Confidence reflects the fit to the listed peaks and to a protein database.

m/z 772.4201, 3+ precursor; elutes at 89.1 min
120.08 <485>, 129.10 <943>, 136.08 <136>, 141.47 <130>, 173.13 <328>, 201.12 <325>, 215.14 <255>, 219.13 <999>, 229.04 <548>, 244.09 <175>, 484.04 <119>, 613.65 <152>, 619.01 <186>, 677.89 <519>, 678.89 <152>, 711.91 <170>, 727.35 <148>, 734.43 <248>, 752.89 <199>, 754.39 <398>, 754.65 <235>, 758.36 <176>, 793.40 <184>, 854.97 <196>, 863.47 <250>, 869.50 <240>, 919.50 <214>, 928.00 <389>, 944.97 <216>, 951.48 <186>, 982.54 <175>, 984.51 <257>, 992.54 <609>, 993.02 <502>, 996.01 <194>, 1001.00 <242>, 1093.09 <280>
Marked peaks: 219.13 -> y2 +TV; 677.89 -> b12++; 734.43 -> b13++ +L; 863.47 -> b16++ +SGN; 928.00 -> b17++ +E; 201.12 -> y2-H2O; 854.97 -> b16-NH3++; 919.50 -> b17-NH3++
Putative peptide: KIRLISLTDENALSGNEELTV
Conf.: 90%
Modified residues: none
Share of listed intensity explained: 28%
Cleavages seen: 5 of 20
Organism: Homo sapiens
Neutral mass: 2314.238 Da

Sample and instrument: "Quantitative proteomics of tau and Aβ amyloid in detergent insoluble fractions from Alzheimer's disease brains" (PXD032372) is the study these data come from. Biological source: Homo sapiens. Protein cleavage by Lys-N. Mass spectrometer Orbitrap Eclipse, fragmentation HCD.